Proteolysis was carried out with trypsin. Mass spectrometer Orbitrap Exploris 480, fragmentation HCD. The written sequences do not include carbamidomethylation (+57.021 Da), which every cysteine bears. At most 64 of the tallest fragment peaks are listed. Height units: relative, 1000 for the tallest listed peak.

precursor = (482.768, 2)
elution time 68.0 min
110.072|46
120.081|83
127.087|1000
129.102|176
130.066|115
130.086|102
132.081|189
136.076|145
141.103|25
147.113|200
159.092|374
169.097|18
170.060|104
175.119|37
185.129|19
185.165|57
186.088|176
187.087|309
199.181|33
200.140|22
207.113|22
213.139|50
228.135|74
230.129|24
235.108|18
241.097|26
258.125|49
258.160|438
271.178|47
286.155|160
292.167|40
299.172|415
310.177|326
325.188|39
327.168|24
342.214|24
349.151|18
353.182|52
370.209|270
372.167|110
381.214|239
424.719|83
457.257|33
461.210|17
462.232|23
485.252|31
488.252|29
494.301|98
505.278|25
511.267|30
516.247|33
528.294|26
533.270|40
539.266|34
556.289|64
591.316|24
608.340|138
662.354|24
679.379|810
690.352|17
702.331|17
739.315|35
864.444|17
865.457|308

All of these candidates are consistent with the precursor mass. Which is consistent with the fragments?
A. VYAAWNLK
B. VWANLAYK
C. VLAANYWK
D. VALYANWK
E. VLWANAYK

B, namely VWANLAYK. Match counts for b and y ions: 2 for A, 8 for B, 2 for C, 2 for D and 4 for E.

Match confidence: 0.99
Peak labels:
129.102: y(1)-18
130.086: y(1)-17
136.076: immonium Y
147.113: y(1)
159.092: immonium W
185.129: LA internal
186.088: AN internal
200.140: NL-28 internal
207.113: AY-28 internal
228.135: NL internal
230.129: WA-28 internal
235.108: AY internal
258.125: WA internal
258.160: a(2)
286.155: b(2)
292.167: y(2)-18
299.172: ANL internal
310.177: y(2)
370.209: ANLA internal
372.167: WAN internal
381.214: y(3)
424.719: y(7)-17^2
462.232: NLAY internal
485.252: WANL internal
494.301: y(4)
591.316: y(5)-17
608.340: y(5)
662.354: y(6)-17
679.379: y(6)
865.457: y(7)